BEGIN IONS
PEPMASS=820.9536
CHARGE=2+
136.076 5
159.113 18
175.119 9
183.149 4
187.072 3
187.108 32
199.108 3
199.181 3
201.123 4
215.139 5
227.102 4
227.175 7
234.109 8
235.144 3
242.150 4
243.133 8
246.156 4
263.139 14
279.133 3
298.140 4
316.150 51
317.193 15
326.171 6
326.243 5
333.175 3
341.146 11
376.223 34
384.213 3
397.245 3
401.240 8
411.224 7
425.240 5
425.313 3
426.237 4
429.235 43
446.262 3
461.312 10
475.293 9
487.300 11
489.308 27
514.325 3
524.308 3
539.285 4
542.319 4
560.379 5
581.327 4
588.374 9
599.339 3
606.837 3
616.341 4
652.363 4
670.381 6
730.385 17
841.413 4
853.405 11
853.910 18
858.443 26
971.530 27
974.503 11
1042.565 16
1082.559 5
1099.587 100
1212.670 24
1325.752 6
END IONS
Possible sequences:
1. SVELIGALQNEGIAAR [secure]
Modifications: none | Chemical formula: C70H121N21O24 | Calculated monoisotopic mass: 1639.8893 Da | Mass error: +2.0 ppm | Bond coverage: 13 of 15 | From protein: Phenylacetic acid degradation protein paaN (C7S16_0023, A0AAW9D4Z8) | Species: Burkholderia thailandensis
Ion assignments: a2 = 159.11 | y1 = 175.12 | int. EG = 187.07 | b2 = 187.11 | int. LI-CO = 199.18 | int. EL-CO = 215.14 | int. LI = 227.18 | int. LQ = 242.15 | int. EL = 243.13 | y2 = 246.16 | b3-H2O = 298.14 | b3 = 316.15 | y3 = 317.19 | a4 = 401.24 | b4-H2O = 411.22 | b4 = 429.24 | y5 = 487.30 | a5 = 514.33 | b5-H2O = 524.31 | b5 = 542.32 | b6-H2O = 581.33 | b6 = 599.34 | y12++ = 606.84 | y6 = 616.34 | b7-H2O = 652.36 | b7 = 670.38 | y7 = 730.39 | y8-NH3 = 841.41 | y8 = 858.44 | y9 = 971.53 | y10 = 1042.57 | y11-NH3 = 1082.56 | y11 = 1099.59 | y12 = 1212.67 | y13 = 1325.75

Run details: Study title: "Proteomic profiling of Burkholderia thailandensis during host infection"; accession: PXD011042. The study covers Homo sapiens and Burkholderia thailandensis. Conditions of this sample: extract: total lysate (input); fraction: gel band 9. Peptides were produced with trypsin as the protease. Instrument: Q Exactive.